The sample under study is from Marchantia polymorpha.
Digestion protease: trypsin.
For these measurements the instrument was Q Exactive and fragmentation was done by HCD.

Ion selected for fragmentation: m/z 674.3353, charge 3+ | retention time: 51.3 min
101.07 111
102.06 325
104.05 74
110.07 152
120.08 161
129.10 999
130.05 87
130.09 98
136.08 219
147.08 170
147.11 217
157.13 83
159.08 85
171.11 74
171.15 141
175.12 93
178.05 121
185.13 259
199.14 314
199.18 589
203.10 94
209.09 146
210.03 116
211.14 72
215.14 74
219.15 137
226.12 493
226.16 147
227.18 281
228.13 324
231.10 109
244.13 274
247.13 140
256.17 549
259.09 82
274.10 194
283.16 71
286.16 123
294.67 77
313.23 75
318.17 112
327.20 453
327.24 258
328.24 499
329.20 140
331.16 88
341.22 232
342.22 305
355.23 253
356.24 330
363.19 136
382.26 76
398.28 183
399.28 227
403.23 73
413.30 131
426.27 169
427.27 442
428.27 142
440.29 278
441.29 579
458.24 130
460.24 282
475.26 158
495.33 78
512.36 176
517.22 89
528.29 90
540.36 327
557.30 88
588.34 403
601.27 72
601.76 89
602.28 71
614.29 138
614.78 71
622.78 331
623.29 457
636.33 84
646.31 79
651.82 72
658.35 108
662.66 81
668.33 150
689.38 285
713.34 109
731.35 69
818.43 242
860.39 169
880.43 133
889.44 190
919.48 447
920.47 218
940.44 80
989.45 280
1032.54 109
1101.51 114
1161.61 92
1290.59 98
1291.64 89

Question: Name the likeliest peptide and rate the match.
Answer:
#1 DKSADLTEELTETPKSEK 0.99

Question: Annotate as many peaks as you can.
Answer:
102.06,immonium E
129.10,y1-H2O
130.09,y1-NH3
147.11,y1
226.12,b2-H2O
244.13,b2
274.10,int. SAD
286.16,y5-NH3²⁺
294.67,y5²⁺
327.20,int. TPK
331.16,b3
363.19,y3
460.24,y8²⁺
517.22,b5
588.34,y5
602.28,b11²⁺
668.33,parent-H2O³⁺
689.38,y6
713.34,b7-H2O
731.35,b7
818.43,y7
860.39,b8
880.43,y16-H2O²⁺
889.44,y16²⁺
919.48,y8
989.45,b9
1032.54,y9
1161.61,y10

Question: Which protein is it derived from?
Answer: Uncharacterized protein (AXG93_4486s1110, A0A176W938), residues 506 to 523 (shared; other genes: 1).

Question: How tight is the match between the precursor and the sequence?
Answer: m/z (calc) = 674.3355; error = -0.4 ppm.

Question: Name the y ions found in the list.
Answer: y1, y3, y5, y6, y7, y8, y9, y10 and y16.

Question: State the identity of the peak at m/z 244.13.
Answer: m/z 244.13 is b2: the first 2 residues (DK), charge 1+.